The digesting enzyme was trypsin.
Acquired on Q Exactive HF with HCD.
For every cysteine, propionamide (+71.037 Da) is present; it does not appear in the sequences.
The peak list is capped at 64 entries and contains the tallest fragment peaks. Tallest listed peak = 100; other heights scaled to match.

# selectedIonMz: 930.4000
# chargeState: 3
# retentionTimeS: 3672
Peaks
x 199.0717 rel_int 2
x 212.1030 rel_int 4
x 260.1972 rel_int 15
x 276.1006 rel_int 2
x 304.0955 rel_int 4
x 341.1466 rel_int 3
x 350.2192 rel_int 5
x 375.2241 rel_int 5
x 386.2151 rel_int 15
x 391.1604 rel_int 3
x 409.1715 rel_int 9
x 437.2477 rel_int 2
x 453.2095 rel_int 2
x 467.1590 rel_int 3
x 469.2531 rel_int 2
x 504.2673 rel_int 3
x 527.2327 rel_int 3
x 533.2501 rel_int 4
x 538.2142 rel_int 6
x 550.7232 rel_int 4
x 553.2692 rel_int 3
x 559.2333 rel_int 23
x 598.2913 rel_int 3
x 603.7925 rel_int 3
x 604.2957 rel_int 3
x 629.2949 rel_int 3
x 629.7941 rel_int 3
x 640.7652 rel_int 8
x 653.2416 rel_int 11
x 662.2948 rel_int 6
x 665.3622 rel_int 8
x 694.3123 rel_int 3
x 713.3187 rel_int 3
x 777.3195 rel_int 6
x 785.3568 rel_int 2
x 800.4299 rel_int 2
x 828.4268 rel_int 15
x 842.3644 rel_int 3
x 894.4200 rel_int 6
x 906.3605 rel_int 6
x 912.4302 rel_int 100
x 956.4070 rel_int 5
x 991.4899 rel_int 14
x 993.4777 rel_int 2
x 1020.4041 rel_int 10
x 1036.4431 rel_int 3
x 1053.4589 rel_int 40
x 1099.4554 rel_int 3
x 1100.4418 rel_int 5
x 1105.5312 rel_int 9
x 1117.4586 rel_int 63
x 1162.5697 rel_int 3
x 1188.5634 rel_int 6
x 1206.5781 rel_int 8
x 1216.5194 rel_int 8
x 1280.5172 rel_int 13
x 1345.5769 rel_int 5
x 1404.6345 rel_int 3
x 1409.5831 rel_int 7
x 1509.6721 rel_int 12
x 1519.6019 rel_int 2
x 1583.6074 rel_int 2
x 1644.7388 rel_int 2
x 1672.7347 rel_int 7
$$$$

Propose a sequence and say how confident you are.
- IVHSLDYYNTCEYPNEDEM[Oxidation]PNR - 0.99

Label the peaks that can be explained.
1117.4586 (y9) | 1053.4589 (y9-CH4SO) | 559.2333 (y9++) | 386.2151 (y3) | 828.4268 (b7) | 991.4899 (b8) | 1280.5172 (y10) | 1509.6721 (b12) | 1020.4041 (y8) | 1105.5312 (b9) | 1206.5781 (b10) | 1216.5194 (y10-CH4SO) | 640.7652 (y10++) | 665.3622 (b6) | 1672.7347 (b13) | 1188.5634 (b10-H2O) | 777.3195 (y6) | 906.3605 (y7) | 662.2948 (y5) | 350.2192 (b3) | 956.4070 (y8-CH4SO) | 1100.4418 (y9-NH3) | 533.2501 (y4) | 212.1030 (int(PN)) | 304.0955 (int(CE)) | 550.7232 (y9-NH3++) | 604.2957 (b10++ M+1) | 603.7925 (b10++) | 527.2327 (y9-CH4SO++) | 713.3187 (y6-CH4SO) | 553.2692 (b9++) | 1099.4554 (y9-H2O) | 598.2913 (y5-CH4SO) | 842.3644 (y7-CH4SO) | 341.1466 (int(PNE)) | 467.1590 (int(CEY)) | 276.1006 (int(TC)) | 469.2531 (y4-CH4SO) | 1583.6074 (y12) | 1644.7388 (a13) | 453.2095 (int(HSLD)) | 800.4299 (a7) | 437.2477 (b4)